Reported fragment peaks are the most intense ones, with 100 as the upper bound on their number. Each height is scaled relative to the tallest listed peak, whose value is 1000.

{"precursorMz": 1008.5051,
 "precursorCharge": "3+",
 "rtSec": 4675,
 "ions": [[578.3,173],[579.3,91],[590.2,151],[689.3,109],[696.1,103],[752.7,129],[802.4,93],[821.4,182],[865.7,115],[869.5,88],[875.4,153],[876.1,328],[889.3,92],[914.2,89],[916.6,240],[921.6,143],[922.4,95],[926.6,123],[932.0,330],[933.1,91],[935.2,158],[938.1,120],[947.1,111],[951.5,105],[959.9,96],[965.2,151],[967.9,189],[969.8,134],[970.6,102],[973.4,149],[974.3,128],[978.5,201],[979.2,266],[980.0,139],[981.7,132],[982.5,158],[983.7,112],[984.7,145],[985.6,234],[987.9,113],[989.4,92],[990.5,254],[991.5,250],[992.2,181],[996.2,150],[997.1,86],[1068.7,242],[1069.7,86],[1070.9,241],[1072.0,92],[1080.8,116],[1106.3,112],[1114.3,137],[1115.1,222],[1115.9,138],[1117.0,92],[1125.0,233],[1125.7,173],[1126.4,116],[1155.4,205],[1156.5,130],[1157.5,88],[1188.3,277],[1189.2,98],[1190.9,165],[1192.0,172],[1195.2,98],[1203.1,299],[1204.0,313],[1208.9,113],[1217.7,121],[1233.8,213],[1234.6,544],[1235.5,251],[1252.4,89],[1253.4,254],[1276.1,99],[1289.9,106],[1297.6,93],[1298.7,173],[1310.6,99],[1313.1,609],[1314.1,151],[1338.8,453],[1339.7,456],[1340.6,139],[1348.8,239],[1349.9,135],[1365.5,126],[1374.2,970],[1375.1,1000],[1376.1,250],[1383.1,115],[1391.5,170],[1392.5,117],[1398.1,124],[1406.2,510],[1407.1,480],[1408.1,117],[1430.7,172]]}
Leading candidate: YLAGDEFSLADLSHLPNSQYLVGGTEVK, 99%
PTMs: none
Calculated mass: 3022.4924 Da
Matched intensity: 13%
Backbone bonds with an ion: 8 of 27
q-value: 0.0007
Order taken from the database: Y1-L2, G4-E6, F7-A10, L12-Y20, G23-K28
What each peak is:
- y6, 590.2
- y7, 689.3
- y8, 802.4
- y17^2, 921.6
- y18^2, 979.2
- y22^2, 1188.3
- y25^2, 1338.8
- y26^2, 1374.2
- b22^2, 1217.7

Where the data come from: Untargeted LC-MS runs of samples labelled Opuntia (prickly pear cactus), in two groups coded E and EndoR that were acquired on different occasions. Digestion enzyme: trypsin. MS2 fragmentation method: CID. The fragment scans are low resolution (about ±0.5 m/z).